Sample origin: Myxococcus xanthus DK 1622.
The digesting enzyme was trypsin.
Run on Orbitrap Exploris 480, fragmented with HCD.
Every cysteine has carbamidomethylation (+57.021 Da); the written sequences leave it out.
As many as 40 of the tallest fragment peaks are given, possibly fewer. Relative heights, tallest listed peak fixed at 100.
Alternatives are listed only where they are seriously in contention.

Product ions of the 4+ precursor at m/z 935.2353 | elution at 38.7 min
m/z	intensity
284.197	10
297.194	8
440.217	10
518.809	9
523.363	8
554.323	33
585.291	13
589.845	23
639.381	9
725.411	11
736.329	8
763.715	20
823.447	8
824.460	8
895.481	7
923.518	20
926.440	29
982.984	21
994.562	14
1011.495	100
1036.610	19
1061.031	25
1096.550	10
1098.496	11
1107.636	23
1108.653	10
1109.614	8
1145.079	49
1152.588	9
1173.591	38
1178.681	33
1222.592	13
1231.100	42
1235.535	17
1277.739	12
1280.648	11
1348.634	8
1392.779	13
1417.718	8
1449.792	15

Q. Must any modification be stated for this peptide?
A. Modifications to report: none.

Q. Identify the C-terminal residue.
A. R, that is, arginine.

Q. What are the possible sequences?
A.
#1 ALVDADKPILAAVDGPAVGIGTTMLLHCDYVVASER | very high, 99%

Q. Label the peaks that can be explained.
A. y_18²⁺ = 1011.495 | y_21²⁺ = 1145.079 | y_23²⁺ = 1231.100 | y_22²⁺ = 1173.591 | b_11²⁺ = 554.323 | b_12 = 1178.681 | y_16²⁺ = 926.440 | y_19²⁺ = 1061.031 | b_12²⁺ = 589.845 | b_11 = 1107.636 | y_17²⁺ = 982.984 | y_21³⁺ = 763.715 | b_9 = 923.518 | b_10 = 1036.610 | y_10 = 1235.535 | b_15 = 1449.792 | b_6 = 585.291 | y_23-NH3²⁺ = 1222.592 | b_14 = 1392.779 | b_13 = 1277.739 | y_24²⁺ = 1280.648 | b_15²⁺ = 725.411 | y_9 = 1098.496 | y_20²⁺ = 1096.550 | b_3 = 284.197 | b_13²⁺ = 639.381 | b_10²⁺ = 518.809 | y_11 = 1348.634 | y_7 = 823.447